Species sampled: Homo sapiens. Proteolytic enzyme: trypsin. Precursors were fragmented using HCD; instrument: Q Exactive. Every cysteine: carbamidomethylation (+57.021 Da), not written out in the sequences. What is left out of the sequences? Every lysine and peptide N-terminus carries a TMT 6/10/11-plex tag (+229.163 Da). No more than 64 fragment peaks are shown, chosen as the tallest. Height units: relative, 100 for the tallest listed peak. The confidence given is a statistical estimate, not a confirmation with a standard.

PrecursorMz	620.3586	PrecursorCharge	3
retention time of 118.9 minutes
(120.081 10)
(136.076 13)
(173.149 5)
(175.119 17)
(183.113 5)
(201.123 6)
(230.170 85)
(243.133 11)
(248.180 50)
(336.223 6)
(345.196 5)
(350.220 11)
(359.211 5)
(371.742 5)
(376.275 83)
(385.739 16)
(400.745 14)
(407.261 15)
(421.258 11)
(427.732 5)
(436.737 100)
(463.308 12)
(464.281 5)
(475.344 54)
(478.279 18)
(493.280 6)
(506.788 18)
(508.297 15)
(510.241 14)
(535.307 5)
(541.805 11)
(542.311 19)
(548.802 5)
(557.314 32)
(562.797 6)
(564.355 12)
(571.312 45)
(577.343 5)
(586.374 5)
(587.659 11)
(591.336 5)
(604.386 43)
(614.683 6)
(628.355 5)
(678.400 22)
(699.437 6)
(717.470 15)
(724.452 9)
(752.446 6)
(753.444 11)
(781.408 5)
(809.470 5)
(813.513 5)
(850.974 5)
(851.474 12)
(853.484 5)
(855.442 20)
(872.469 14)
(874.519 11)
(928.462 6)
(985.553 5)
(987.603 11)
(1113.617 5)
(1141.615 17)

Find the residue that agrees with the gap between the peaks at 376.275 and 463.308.
The separation is 87.033, consistent with serine (S) at residue mass 87.032.

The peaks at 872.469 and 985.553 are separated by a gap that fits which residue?
Measured gap 113.084 versus residue mass 113.084: a match to leucine or isoleucine (L/I).

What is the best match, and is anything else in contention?
  EIREDLPVNTSK	near certain, 99%

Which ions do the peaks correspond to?
tag ion (230.170), b(1) (359.211), y(1) (376.275), b(5)-18^2 (427.732), b(5)^2 (436.737), y(2) (463.308), b(6)^2 (493.280), b(7)^2 (541.805), y(3) (564.355), b(8)^2 (591.336), precursor-17^3 (614.683), y(4) (678.400), b(5)-17 (855.442), b(5) (872.469), y(6) (874.519), b(6) (985.553), y(7) (987.603)

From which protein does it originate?
Protein LYRIC (MTDH, Q86UE4), residues 468 to 479.

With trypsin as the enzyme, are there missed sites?
The peptide has 1, after R3.

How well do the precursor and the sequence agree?
Error in ppm: -1.4 (calculated m/z 620.3595).